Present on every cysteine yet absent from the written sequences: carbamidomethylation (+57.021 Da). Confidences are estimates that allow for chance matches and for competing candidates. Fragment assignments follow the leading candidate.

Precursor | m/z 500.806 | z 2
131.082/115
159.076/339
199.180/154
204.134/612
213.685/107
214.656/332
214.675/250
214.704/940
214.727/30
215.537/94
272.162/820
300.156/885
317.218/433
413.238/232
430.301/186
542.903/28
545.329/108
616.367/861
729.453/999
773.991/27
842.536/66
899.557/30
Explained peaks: {"y2": 204.134, "y3": 317.218, "y4": 430.301, "y5": 545.329, "y6": 616.367, "y7": 729.453, "y8": 842.536, "y9": 899.557, "b2": 159.076, "b3": 272.162, "a2": 131.082, "internal LAD": 300.156, "internal LLAD": 413.238}
First choice: TGLLADLLGK (99%)
Modified residues: none; Calculated mass: 999.5964 Da; Share of listed intensity explained: 74%; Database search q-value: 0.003; Neutral mass: 999.597 Da; Order not fixed by the main ion series: G9-K10

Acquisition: Enzymatic digestion was performed using trypsin. Spectra were acquired on Q Exactive.